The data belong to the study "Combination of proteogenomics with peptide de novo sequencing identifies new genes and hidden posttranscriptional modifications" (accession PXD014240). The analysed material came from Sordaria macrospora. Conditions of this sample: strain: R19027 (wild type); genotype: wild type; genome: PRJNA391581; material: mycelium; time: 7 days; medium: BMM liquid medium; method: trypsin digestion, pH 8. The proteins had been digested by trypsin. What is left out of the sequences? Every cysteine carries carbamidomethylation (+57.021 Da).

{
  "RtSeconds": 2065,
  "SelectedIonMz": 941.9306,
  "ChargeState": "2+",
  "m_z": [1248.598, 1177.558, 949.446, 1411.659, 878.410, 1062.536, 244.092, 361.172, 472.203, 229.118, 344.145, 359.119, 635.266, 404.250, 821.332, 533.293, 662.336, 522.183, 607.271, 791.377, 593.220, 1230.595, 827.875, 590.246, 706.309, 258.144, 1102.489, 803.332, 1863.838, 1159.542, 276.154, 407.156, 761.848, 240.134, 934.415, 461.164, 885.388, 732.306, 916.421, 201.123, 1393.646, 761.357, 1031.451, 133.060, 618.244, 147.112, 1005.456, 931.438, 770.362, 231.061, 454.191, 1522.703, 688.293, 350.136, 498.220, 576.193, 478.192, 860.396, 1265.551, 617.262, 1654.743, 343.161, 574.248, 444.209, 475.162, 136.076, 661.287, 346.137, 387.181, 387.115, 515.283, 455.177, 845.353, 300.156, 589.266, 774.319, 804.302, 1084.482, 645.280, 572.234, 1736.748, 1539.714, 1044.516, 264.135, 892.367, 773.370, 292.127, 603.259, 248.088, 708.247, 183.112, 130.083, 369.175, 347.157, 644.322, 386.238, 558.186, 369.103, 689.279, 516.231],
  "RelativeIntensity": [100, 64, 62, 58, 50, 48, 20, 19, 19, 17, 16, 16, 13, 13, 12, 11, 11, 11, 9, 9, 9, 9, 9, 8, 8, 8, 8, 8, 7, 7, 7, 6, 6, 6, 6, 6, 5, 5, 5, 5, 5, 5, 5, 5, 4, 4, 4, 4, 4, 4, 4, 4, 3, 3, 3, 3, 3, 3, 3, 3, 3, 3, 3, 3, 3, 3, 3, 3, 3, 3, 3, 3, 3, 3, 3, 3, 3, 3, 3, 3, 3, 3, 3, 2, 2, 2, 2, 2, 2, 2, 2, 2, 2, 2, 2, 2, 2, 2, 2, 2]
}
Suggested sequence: LDDQYADLASEEEKEK
ID confidence: 0.99
Modifications: none | Molecular formula: C79H123N19O34 | Calculated monoisotopic mass: 1881.8480 Da | Precursor error: -0.7 ppm | Bond coverage: 15 of 15 | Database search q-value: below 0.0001 | From protein: Heat shock protein Hsp88 (SMACR_01721, A0A8S8ZYJ1) | Protein positions: 589-604 | Species: Sordaria macrospora | Neutral mass: 1881.847 Da | Order taken from the database: none
Ion assignments: imm Y (136.076), y1 (147.112), a2 (201.123), b2 (229.118), int(DD) (231.061), int(DQ) (244.092), y2-H2O (258.144), int(QY-CO) (264.135), y2 (276.154), int(QY) (292.127), int(ADL) (300.156), b3 (344.145), int(YAD) (350.136), int(DDQ) (359.119), y3-H2O (386.238), y3 (404.250), int(DQY) (407.156), a4 (444.209), b4-H2O (454.191), b4-NH3 (455.177), b4 (472.203), int(DQYA) (478.192), y4-H2O (515.283), int(EEEK) (516.231), int(DDQY) (522.183), y4 (533.293), a5 (607.271), b5-H2O (617.262), b5-NH3 (618.244), b5 (635.266), y5-H2O (644.322), y5 (662.336), b6-H2O (688.293), b6-NH3 (689.279), b6 (706.309), y13-H2O(2+) (761.357), y13-NH3(2+) (761.848), y13(2+) (770.362), y6-H2O (773.370), y6 (791.377), b7-NH3 (804.302), b7 (821.332), y14(2+) (827.875), y7-H2O (860.396), y7 (878.410), y15(2+) (885.388), y8-H2O (931.438), b8 (934.415), y8 (949.446), b9 (1005.456), y9-H2O (1044.516), y9 (1062.536), y10-H2O (1159.542), y10 (1177.558), y11 (1248.598), y12-H2O (1393.646), y12 (1411.659), y13-NH3 (1522.703), y13 (1539.714), y14 (1654.743), b15 (1736.748)